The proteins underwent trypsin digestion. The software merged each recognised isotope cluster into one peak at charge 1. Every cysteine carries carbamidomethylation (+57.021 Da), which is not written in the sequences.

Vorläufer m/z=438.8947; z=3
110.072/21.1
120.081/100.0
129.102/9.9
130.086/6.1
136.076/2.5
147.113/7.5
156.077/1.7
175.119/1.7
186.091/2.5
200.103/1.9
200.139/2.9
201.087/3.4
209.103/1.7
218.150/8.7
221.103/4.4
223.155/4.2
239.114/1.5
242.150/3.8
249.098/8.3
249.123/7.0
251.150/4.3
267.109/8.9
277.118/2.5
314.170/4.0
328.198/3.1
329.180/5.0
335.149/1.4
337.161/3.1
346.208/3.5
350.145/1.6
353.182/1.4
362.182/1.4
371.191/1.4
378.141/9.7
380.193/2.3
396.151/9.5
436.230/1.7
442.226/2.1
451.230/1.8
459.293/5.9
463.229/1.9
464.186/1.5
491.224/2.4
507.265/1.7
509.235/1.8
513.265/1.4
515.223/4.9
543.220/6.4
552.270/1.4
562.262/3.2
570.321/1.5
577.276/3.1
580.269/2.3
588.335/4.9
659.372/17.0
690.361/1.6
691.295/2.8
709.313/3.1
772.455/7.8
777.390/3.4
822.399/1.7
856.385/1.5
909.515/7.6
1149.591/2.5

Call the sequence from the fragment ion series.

Precursor m/z 438.8947 at 3+ works out to 1313.662 Da neutral mass.

With water plus a proton (19.018) as the starting point, the y ladder from the C-terminus reads:
y1 147.113: +128.095 = K
y2 218.150: +71.037 = A
y3 346.208: +128.058 = Q
y4 459.293: +113.085 = L/I
y5 588.335: +129.042 = E
y6 659.372: +71.037 = A
y7 772.455: +113.083 = L/I
y8 909.515: +137.060 = H
Last y ion to whole peptide (MH+): 405.15 = a gap, left open

b series read N-terminus first; origin at a proton (1.007):
b2 277.118: +276.111 = a gap that may be E + F (this step gives no order)
b4 543.220: +266.102 = a gap that may be E + H (this step gives no order)
b? 856.385: +313.165 = a gap, left open

From b 277.118, y 909.515 and the neutral mass: 129.04 = E

Putting the steps together: [276.111 Da]EHLAELQAK. This is not a full sequence. Read L as L or I.

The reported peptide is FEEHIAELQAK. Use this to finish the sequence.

276.111: FE, 276.111 by calculation
Calculated mass 1313.662 Da; observed 1313.662 Da.

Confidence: 99%
Assigned peaks: immonium H = 110.072 | immonium F = 120.081 | y1-H2O = 129.102 | y1-NH3 = 130.086 | y1 = 147.113 | internal-QA = 200.103 | y2-H2O = 200.139 | internal-AE = 201.087 | y2 = 218.150 | internal-HI-CO = 223.155 | internal-EH-CO = 239.114 | internal-LQ = 242.150 | internal-EH-H2O = 249.098 | a2 = 249.123 | internal-HI = 251.150 | internal-EH = 267.109 | b2 = 277.118 | internal-IAE = 314.170 | y3-H2O = 328.198 | y3-NH3 = 329.180 | y3 = 346.208 | internal-ELQ-H2O = 353.182 | internal-EHI-H2O = 362.182 | internal-ELQ = 371.191 | internal-EEH-H2O = 378.141 | internal-EHI = 380.193 | internal-EEH = 396.151 | internal-AELQ = 442.226 | internal-EHIA = 451.230 | y4 = 459.293 | internal-EEHI = 509.235 | a4 = 515.223 | b4 = 543.220 | y5-H2O = 570.321 | y5 = 588.335 | y6 = 659.372 | y7 = 772.455 | b7 = 856.385 | y8 = 909.515 | y10-H2O = 1149.591